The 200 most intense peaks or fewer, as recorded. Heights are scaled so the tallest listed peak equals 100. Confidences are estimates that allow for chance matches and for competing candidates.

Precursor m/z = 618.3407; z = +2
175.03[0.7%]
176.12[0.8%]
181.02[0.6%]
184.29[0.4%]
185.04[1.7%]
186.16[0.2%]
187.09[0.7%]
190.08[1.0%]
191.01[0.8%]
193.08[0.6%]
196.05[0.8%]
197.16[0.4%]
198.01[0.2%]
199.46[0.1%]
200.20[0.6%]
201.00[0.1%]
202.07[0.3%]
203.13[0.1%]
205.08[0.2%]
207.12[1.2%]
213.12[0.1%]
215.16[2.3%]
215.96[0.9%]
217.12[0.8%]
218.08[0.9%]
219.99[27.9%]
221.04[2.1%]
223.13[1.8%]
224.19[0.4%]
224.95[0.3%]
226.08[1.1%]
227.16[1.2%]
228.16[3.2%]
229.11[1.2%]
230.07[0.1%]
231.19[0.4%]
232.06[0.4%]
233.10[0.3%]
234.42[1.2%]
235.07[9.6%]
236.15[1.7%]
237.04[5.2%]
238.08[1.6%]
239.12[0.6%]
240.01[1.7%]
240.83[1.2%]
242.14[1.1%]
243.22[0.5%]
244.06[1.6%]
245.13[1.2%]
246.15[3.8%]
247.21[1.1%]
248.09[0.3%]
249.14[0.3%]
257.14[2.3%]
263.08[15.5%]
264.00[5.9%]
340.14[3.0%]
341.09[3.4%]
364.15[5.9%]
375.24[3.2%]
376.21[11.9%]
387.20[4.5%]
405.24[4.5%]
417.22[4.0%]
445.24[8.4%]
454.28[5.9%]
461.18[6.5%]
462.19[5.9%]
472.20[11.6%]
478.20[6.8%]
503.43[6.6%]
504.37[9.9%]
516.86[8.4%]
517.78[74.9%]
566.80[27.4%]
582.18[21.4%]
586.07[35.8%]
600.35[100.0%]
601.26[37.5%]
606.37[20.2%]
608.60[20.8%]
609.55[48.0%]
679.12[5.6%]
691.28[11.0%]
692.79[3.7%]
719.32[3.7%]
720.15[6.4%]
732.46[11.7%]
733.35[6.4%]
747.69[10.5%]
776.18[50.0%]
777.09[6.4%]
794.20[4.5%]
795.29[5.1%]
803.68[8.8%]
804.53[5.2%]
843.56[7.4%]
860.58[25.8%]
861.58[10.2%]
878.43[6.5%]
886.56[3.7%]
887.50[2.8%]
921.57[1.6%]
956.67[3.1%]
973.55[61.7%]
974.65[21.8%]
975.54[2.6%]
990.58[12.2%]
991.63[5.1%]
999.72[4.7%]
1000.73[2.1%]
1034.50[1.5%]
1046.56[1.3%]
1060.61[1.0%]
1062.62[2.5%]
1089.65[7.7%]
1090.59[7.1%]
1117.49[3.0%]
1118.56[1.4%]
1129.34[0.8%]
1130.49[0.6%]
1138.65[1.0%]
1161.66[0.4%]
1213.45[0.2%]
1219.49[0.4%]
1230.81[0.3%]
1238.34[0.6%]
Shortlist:
* [Delta:H(2)C(2)]-VHLQTQQEVK (favoured)
Observed mass: 1234.667 Da
Ion assignments: y2 +VK at 246.15, y3 +E at 375.24, y4 +Q at 503.43, y6 +TQ at 732.46, y7 +Q at 860.58, y8 +L at 973.55, b2 +[Delta:H(2)C(2)]-VH at 263.08, b3 +L at 376.21, b4 +Q at 504.37, b8 at 990.58, b9 +V at 1089.65, y2-18 at 228.16, y8-17 at 956.67, a2 at 235.07, p-18^2 at 609.55, y8 13C at 974.65, b8 13C at 991.63

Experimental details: The material is from Homo sapiens. Recorded for this sample: strain: MCF-7; material: cells; extract: immunoprecipitate, in-gel trypsin digest. Peptides were produced with trypsin as the protease. Fragment tolerance: 0.5 m/z.